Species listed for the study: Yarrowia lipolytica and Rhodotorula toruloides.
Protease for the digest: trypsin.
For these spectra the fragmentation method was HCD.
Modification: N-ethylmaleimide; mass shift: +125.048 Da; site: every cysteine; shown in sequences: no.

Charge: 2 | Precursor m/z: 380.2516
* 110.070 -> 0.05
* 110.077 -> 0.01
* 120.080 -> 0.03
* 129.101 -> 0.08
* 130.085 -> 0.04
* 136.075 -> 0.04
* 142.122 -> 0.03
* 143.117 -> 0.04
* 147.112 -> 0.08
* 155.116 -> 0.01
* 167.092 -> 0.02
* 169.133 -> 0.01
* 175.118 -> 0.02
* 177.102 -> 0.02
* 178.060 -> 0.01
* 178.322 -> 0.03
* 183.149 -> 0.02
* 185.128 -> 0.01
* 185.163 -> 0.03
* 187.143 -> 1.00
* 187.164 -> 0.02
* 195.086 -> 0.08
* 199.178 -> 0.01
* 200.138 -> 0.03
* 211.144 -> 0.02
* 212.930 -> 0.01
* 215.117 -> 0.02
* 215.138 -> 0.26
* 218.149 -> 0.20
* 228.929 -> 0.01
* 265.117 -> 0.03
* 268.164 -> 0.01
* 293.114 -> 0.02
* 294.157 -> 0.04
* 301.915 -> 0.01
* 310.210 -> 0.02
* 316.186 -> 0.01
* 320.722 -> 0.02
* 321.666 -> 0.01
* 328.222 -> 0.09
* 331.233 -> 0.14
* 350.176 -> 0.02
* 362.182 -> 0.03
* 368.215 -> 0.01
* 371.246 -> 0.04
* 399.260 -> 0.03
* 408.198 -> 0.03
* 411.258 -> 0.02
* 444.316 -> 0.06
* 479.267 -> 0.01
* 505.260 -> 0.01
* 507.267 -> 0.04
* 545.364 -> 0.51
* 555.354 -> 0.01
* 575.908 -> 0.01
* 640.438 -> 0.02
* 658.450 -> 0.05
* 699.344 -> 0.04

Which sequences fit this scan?
TLTLIAK (fairly confident)

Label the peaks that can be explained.
129.101 y1-H2O, 130.085 y1-NH3, 147.112 y1, 185.128 int IA, 187.143 a2, 200.138 y2-H2O, 215.138 b2, 218.149 y2, 310.210 int LTL-H2O, 316.186 b3, 320.722 y6-H2O++, 328.222 int LTL, 331.233 y3, 371.246 precursor-H2O++, 399.260 int TLIA, 411.258 b4-H2O, 444.316 y4, 545.364 y5, 640.438 y6-H2O, 658.450 y6